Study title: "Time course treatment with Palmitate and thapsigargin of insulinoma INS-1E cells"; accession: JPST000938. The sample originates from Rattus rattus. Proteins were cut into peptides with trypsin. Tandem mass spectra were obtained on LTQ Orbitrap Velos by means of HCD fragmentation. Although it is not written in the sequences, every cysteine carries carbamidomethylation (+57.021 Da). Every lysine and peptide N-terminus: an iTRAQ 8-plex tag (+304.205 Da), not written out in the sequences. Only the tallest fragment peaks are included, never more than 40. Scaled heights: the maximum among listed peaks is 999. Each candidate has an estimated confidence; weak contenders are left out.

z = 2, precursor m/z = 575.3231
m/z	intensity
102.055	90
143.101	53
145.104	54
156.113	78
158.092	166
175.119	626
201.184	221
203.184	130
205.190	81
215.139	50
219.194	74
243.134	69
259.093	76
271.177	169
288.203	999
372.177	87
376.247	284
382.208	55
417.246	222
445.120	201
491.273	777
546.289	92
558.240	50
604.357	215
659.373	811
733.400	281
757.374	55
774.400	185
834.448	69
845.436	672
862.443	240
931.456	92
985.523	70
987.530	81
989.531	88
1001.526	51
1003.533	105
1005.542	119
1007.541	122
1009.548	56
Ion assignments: 102.06 [immonium E], 158.09 [y(1)-NH3], 175.12 [y(1)], 215.14 [IE-CO internal], 243.13 [IE internal], 259.09 [EE internal], 271.18 [y(2)-NH3], 288.20 [y(2)], 372.18 [IEE internal], 376.25 [b(1)], 417.25 [y(3)], 491.27 [b(2)], 546.29 [y(4)], 604.36 [b(3)], 659.37 [y(5)], 733.40 [b(4)], 757.37 [y(6)-NH3], 774.40 [y(6)], 834.45 [a(5)], 862.44 [b(5)]
Top hit: ADIEEIR
Probability correct: 85%
Alternative assignments: ADLEEIR (prob. 15%)
Elemental formula: C42[13C]7H84N13[15N]O17
Monoisotopic mass: 1148.6344 Da
Precursor neutral mass: 1148.632 Da
Residues the ladder does not order: none